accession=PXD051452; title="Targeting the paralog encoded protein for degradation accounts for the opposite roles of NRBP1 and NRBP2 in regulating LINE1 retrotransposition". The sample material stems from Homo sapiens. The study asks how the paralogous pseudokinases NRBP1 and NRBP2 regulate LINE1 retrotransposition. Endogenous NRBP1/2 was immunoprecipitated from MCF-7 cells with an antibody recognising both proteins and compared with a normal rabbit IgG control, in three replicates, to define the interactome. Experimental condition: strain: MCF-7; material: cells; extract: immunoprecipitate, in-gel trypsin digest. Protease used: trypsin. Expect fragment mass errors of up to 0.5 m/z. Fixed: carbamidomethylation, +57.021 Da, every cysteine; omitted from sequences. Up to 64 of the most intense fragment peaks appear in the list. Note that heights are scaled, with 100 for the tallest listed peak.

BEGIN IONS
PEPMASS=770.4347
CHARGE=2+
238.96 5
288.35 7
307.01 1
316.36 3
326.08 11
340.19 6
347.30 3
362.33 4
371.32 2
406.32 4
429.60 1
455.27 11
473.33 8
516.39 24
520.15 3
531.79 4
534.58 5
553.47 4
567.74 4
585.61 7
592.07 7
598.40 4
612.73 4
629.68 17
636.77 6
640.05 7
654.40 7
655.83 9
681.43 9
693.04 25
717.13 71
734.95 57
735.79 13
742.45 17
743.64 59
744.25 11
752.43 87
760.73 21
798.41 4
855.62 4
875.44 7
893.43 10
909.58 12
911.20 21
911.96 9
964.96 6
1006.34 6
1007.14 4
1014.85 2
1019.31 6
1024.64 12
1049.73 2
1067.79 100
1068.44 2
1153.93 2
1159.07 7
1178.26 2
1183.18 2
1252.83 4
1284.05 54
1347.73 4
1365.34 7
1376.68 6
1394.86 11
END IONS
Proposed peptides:
1. (ac)-LTTDPDLILEVLR | favoured, 75%
2. anything else | outside chance, 25%
Observed mass: 1538.855 Da
Interpreted peaks: 288.35 (y2 +LR), 516.39 (y4 +EV), 629.68 (y5 +L), 742.45 (y6 +I), 855.62 (y7 +L), 1067.79 (y9 +PD), 534.58 (y9++), 592.07 (y10++ +D), 1284.05 (y11 +T), 693.04 (y12++ +T), 473.33 (b4), 798.41 (b7 +PDL), 1024.64 (b9 +IL), 1252.83 (b11 +EV), 1049.73 (y9-H2O), 340.19 (b3-H2O), 455.27 (b4-H2O), 893.43 (b8-H2O), 1347.73 (b12-H2O)